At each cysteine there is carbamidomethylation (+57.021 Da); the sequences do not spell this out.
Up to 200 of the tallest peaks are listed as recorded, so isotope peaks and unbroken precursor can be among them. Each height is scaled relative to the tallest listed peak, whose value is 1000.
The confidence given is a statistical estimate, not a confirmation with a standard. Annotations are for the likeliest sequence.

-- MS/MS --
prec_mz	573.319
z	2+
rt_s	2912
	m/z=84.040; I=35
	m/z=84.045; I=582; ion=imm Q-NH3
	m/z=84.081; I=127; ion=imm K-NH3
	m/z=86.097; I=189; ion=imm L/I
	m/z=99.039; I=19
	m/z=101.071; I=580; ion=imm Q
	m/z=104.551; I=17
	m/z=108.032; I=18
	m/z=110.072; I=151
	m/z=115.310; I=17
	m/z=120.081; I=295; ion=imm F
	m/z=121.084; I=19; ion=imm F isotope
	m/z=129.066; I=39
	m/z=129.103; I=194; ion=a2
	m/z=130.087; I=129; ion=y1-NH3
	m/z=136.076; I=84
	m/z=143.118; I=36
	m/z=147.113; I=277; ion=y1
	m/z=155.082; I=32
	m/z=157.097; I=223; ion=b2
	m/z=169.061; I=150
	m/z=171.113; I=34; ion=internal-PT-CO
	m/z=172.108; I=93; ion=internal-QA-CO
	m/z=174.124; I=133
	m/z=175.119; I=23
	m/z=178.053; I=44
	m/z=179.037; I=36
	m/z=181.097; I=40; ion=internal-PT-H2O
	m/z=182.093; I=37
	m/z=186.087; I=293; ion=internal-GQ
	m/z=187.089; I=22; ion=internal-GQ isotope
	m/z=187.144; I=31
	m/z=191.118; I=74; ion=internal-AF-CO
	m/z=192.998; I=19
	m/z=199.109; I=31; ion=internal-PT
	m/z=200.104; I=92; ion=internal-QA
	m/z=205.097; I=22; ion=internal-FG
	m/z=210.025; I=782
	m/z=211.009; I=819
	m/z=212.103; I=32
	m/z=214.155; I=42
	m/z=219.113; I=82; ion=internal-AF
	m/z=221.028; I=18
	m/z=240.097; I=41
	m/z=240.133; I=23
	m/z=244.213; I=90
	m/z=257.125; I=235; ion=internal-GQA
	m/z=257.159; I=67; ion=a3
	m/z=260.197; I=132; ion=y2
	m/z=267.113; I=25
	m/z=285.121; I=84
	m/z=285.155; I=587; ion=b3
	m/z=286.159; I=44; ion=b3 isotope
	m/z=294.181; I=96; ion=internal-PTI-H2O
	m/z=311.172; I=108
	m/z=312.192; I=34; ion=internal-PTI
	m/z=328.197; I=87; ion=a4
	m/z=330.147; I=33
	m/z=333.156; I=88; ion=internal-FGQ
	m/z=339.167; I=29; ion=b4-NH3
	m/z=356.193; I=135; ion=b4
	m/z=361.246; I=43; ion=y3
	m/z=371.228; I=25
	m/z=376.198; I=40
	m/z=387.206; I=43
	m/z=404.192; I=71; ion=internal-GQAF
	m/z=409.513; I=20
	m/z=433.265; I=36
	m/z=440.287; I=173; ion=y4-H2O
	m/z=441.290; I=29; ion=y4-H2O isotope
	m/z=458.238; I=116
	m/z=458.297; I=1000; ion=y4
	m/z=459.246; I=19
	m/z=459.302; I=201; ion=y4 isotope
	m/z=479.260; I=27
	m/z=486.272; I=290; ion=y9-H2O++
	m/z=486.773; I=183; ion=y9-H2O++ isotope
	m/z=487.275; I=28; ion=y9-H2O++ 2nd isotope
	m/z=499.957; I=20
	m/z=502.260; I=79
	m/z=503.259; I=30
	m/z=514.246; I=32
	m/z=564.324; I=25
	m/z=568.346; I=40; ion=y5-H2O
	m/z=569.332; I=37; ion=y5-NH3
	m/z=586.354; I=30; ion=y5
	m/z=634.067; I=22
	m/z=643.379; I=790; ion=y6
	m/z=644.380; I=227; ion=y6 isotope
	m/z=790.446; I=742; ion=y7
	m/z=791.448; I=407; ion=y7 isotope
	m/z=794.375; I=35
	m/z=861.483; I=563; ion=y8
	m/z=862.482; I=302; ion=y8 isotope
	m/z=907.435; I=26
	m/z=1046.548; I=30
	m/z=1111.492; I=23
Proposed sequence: VGQAFGQPTIK
Confidence in the match: 99%
Next best: none in contention
Mods: none | Calculated monoisotopic mass: 1144.6241 Da | Matched intensity: 73% | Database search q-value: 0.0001

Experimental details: Experimental condition: organism: Helicobacter pylori. Digestion protease: trypsin.